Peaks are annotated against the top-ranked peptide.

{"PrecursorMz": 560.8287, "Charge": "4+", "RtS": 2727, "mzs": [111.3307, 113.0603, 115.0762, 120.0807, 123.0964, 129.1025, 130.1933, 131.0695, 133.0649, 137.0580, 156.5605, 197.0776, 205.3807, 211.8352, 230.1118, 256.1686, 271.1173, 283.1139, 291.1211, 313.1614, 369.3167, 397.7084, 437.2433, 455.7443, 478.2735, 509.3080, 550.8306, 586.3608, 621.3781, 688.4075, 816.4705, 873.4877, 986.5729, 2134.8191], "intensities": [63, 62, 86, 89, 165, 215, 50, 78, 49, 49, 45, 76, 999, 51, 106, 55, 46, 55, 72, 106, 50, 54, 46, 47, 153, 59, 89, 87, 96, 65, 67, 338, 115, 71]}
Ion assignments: 688.4075: y6+, 816.4705: y7+ +Q, 873.4877: y8+ +G, 437.2433: y8++, 986.5729: y9+ +L, 621.3781: y12++ +AAL, 129.1025: y1-H2O+, 509.3080: b5-NH3+
First choice: GKILNITQMAALLGQQSIRGK
Match confidence: 90%
PTMs: none
Formula: C97H174N30O28S
Calculated monoisotopic mass: 2239.2835 Da
Precursor mass error: +1.0 ppm
Matched intensity: 26%
Backbone bonds with an ion: 5 of 20
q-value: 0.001
Observed mass: 2239.286 Da

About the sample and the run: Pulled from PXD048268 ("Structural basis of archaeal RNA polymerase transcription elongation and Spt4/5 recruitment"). Organism(s): Pyrococcus furiosus. Enzyme used for proteolysis: trypsin. Acquisition instrument: Q Exactive HF.